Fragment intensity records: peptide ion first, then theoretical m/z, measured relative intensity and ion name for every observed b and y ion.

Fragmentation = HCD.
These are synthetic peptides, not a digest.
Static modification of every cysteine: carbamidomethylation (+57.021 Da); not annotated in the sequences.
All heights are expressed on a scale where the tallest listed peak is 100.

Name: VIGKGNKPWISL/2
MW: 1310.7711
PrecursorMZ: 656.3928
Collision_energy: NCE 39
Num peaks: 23
132.1019 41 y1
213.1598 61 b2
219.1339 100 y2
270.1812 10 b3
332.2180 7 y3
398.2762 4 b4
455.2976 9 b5
490.7874 2 b9++
518.2973 4 y4
521.8058 3 y9++
550.3166 6 y10++
569.3406 11 b6
615.3501 36 y5
697.4355 12 b7
743.4450 10 y6
794.4883 2 b8
857.4880 2 y7
914.5094 14 y8
980.5676 6 b9
1042.6044 3 y9
1093.6517 3 b10
1099.6259 21 y10
1212.7100 2 y11

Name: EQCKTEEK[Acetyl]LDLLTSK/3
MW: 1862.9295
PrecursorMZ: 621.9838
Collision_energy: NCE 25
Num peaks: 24
147.1128 3 y1
234.1448 9 y2
258.1085 7 b2
335.1925 21 y3
395.2395 8 y7++
448.2766 17 y4
480.2922 18 y8++
538.2399 7 b8++
544.8135 11 y9++
561.3607 22 y5
594.7819 4 b9++
609.3348 1 y10++
652.2953 4 b10++
659.8586 3 y11++
676.3876 100 y6
723.9061 23 y12++
776.3243 3 b6
789.4716 80 y7
803.9214 74 y13++
859.4193 3 b14++
905.3669 15 b7
959.5771 15 y8
1075.4724 1 b8
1088.6198 5 y9